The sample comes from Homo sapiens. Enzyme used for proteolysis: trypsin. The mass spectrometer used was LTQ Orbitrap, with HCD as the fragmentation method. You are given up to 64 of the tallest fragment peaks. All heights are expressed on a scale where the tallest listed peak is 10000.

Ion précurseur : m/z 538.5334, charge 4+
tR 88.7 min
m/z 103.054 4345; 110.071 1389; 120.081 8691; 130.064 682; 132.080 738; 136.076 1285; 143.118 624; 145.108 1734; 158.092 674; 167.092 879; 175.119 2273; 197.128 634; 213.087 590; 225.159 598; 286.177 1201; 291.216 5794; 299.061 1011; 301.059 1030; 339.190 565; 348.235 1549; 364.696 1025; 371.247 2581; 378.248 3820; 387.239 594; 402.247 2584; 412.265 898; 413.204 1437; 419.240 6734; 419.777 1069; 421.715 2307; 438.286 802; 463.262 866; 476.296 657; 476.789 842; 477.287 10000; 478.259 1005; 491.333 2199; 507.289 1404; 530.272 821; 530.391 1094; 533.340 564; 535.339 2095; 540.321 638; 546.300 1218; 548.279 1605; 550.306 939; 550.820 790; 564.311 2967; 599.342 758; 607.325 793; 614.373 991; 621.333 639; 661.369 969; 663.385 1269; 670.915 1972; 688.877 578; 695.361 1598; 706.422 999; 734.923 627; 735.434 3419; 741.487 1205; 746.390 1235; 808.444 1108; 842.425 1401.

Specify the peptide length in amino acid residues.
Length: 16 residues.

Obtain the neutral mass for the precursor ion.
The m/z less the proton mass (1.00728), all multiplied by 4, is 2150.104 Da.

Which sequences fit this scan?
[+144.1021]-H[+57.0215]FLENLVTAFDVGSEK[+144.1021]
Confidence: 0.90
Alternatives: nothing close

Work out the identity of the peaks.
110.07	imm H
120.08	imm F
145.11	cleaved tag
291.22	y1+
339.19	b1+
364.70	b4++
402.25	y2-H2O+
413.20	b5-NH3++
421.72	b5++
478.26	b6++
507.29	y3+
546.30	y4-H2O+
564.31	y4+
599.34	b3+
663.39	y5+
842.43	b5+

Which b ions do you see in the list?
b1, b3, b4, b5 and b6.

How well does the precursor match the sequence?
The deviation from the calculated m/z of 538.5386 is -9.6 ppm.

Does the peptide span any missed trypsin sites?
The peptide contains none.